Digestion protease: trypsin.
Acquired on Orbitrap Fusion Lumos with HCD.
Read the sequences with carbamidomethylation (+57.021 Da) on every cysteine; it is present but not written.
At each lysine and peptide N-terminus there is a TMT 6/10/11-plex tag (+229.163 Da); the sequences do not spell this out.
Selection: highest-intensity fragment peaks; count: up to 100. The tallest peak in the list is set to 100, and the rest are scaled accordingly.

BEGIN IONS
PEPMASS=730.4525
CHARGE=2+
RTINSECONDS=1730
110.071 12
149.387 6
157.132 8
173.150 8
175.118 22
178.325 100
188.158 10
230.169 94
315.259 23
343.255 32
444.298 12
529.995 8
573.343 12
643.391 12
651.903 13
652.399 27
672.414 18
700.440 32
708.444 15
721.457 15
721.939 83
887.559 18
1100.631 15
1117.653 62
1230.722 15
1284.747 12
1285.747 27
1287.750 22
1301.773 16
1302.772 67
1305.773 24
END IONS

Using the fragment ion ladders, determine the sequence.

With m/z 730.4525 and charge 2+, the precursor has a neutral mass of 1458.890 Da.

The y series goes from the C-terminus, and its starting value is water plus a proton (19.018):
y1 175.118: +156.100 = R
y? 887.559: +712.441 = a gap, not read here
y? 1117.653: +230.094 = perhaps E + T, or M + V (order unknown)
From the last y ion to the whole peptide (MH+): 342.24 = L/I with the terminal +229.16

b ions: N-terminus first, starting mass one proton (1.007):
b1 343.255: +342.248 = L/I with the terminal +229.16
b2 444.298: +101.043 = T
b3 573.343: +129.045 = E
b4 672.414: +99.071 = V

Joining the ladders at b 672.414 and y 175.118: 613.37 = a gap, not read here

That gives LTEV[613.37]R; these steps do not settle the rest. Mass does not tell L from I, so L stands for either.

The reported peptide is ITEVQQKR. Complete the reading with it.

613.37: QQK[TMT6plex], 613.375 by calculation
Peptide mass: 1458.892 Da (calculated).

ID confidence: strong, 95%
Peaks accounted for: 175.118 y1, 230.169 whole tag, 315.259 a1, 343.255 b1, 444.298 b2, 573.343 b3, 643.391 b7(2+), 672.414 b4, 721.457 p-H2O(2+), 721.939 p-NH3(2+), 887.559 y5, 1100.631 y7-NH3, 1117.653 y7